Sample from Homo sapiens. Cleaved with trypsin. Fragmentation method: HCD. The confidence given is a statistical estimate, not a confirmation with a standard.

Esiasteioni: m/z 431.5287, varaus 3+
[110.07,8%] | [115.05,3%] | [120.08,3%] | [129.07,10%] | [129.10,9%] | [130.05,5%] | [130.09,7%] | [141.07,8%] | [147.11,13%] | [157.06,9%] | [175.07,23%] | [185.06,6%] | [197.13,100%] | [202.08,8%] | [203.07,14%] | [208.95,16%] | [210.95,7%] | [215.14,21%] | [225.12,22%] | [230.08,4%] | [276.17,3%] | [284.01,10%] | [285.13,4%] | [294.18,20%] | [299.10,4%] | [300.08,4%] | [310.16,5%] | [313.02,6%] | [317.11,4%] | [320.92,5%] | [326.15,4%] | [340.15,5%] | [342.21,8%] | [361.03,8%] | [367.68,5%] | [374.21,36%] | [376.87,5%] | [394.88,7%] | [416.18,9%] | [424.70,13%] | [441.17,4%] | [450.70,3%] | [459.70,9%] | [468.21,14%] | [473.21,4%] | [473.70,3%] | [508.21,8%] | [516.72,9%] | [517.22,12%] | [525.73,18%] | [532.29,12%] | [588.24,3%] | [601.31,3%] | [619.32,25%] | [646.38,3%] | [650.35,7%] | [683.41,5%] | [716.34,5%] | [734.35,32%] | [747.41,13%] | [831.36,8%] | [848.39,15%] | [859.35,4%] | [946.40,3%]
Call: ELDSNDSTHFK
Posterior probability: 99%
Next best: none
PTMs: none | Calculated mass: 1291.5681 Da | Precursor mass error: -2.9 ppm | Explained intensity: 56% | Bond coverage: 8 of 10 | From protein: Centrosomal protein of 162 kDa (CEP162, Q5TB80) | Precursor neutral mass: 1291.564 Da
Peak labels: 147.11 y1; 294.18 y2; 532.29 y4; 619.32 y5; 310.16 y5++; 734.35 y6; 367.68 y6++; 848.39 y7; 424.70 y7++; 468.21 y8++; 525.73 y9++; 129.10 y1-H2O; 130.09 y1-NH3; 276.17 y2-H2O; 601.31 y5-H2O; 716.34 y6-H2O; 831.36 y7-NH3; 416.18 y7-NH3++; 459.70 y8-NH3++; 516.72 y9-H2O++; 517.22 y9-NH3++; 225.12 b2-H2O; 340.15 b3-H2O; 215.14 a2; 175.07 internal-DS-CO; 185.06 internal-DS-H2O; 202.08 internal-SN; 203.07 internal-DS; 230.08 internal-ND; 285.13 internal-HF; 299.10 internal-DSN-H2O; 317.11 internal-DSN; 326.15 internal-STH; 441.17 internal-DSTH; 473.21 internal-STHF; 110.07 Imm-H; 120.08 Imm-F